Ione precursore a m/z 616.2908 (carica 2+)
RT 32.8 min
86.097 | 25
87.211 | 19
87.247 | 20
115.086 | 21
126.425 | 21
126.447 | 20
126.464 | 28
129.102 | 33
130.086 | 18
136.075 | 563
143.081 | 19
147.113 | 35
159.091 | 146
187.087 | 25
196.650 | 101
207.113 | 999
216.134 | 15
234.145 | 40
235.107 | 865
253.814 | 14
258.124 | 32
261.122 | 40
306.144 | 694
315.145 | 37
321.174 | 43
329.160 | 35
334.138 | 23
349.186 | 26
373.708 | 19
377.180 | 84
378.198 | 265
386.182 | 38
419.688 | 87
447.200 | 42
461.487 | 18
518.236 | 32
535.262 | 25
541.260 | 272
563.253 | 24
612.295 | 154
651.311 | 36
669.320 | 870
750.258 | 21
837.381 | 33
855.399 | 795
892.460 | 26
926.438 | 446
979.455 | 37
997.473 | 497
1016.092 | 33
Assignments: 207.113 [a2], 669.320 [y7], 235.107 [b2], 855.399 [y8], 306.144 [b3], 136.075 [imm. Y], 997.473 [y10], 926.438 [y9], 541.260 [y5], 378.198 [y4], 612.295 [y6], 159.091 [imm. W], 419.688 [y8-NH3 2+], 377.180 [b4], 321.174 [y3], 234.145 [y2], 386.182 [internal-AAWG], 979.455 [y10-H2O], 315.145 [internal-AWG], 651.311 [y7-H2O], 329.160 [internal-AAW], 147.113 [y1], 837.381 [y8-H2O], 129.102 [y1-H2O], 258.124 [internal-AW], 349.186 [a4], 115.086 [internal-AA-CO], 143.081 [internal-AA], 130.086 [y1-NH3], 216.134 [y2-H2O]
Candidate: AYAAWGAYGSSK, probability 0.99
Mods: none
Chemical formula: C57H78N14O17
Calculated mass: 1230.5669 Da
Error: +0.1 ppm
Matched intensity: 93%
Order not fixed by the main ion series: A1-Y2

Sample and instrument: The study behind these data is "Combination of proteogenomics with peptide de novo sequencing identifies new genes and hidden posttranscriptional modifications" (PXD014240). Biological source: Sordaria macrospora. Recorded for this sample: strain: R19027 (wild type); genotype: wild type; genome: PRJNA391581; material: mycelium; time: 7 days; medium: BMM liquid medium; method: trypsin digestion, pH 8. The digesting enzyme was trypsin.